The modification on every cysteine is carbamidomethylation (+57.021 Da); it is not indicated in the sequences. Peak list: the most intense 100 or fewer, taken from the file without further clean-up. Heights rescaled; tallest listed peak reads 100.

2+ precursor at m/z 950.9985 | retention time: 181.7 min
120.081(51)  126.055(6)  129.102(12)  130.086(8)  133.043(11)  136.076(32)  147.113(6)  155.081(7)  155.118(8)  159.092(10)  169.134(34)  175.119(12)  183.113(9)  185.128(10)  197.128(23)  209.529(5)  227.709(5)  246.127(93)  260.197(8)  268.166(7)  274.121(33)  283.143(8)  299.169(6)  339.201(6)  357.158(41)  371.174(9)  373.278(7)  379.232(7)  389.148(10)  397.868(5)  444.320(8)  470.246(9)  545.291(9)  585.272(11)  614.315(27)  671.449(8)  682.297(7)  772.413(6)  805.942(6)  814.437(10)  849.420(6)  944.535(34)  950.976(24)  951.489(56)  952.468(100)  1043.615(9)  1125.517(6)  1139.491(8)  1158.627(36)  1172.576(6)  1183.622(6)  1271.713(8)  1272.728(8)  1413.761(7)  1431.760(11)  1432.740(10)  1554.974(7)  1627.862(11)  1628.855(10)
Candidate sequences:
1. CLPVCIDVGTDNIALLK [0.99]
Modified residues: only the fixed ones
Formula: C82H141N21O26S2
Calculated mass: 1899.9798 Da
Precursor mass error: +1.4 ppm
Explained intensity: 51%
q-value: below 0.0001
From protein: NAD-dependent malic enzyme, mitochondrial (ME2, P23368)
Protein positions: 198-214
Protein's organism: Homo sapiens
Neutral mass: 1899.982 Da
Identified fragments: 147.11 is y1, 260.20 is y2, 373.28 is y3, 444.32 is y4, 671.45 is y6, 944.54 is y9, 1043.62 is y10, 1158.63 is y11, 1271.71 is y12, 1431.76 is y13, 1627.86 is y15, 814.44 is y15^2, 274.12 is b2, 371.17 is b3, 470.25 is b4, 129.10 is y1-18, 130.09 is y1-17, 1413.76 is y13-18, 805.94 is y15-17^2, 133.04 is a1, 246.13 is a2, 169.13 is int. PV-28, 185.13 is int. IA, 197.13 is int. PV, 299.17 is int. NIA, 357.16 is int. PVC, 389.15 is int. CID, 585.27 is int. PVCID, 1628.86 is y15+i

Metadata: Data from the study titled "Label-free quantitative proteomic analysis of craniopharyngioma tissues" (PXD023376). This one is from Homo sapiens. Protease: trypsin. Instrument: Q Exactive Plus, HCD.